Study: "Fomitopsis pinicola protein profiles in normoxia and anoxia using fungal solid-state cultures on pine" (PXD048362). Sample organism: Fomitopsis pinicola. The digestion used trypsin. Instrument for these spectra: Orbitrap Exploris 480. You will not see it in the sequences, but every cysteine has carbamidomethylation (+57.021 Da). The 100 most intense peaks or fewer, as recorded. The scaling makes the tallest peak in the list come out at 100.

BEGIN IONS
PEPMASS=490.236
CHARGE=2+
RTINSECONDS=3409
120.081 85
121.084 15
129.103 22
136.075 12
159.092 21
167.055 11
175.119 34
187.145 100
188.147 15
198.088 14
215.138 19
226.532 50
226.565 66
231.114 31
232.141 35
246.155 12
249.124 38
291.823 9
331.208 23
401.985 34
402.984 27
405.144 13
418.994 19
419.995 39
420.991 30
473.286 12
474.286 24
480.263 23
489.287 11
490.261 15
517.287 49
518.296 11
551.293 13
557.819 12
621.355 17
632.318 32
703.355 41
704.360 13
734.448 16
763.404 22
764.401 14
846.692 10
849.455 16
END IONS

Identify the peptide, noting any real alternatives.
EFADWVGR
Estimated confidence: 0.99

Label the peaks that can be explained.
mz,ion
120.08,imm. F
121.08,imm. F 13C
159.09,imm. W
175.12,y1
232.14,y2
249.12,a2
331.21,y3
517.29,y4
632.32,y5
703.36,y6
704.36,y6 13C

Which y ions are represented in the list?
y1, y2, y3, y4, y5 and y6.

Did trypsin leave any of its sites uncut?
None.

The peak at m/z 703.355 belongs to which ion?
The peak at m/z 703.355 is y6: the last 6 residues (ADWVGR), charge 1+.

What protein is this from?
ATP-dependent RNA helicase (DAEQUDRAFT_743534, A0A165T5L7, Daedalea quercina), residues 440 to 447 (not unique: other genes encoding it, 1).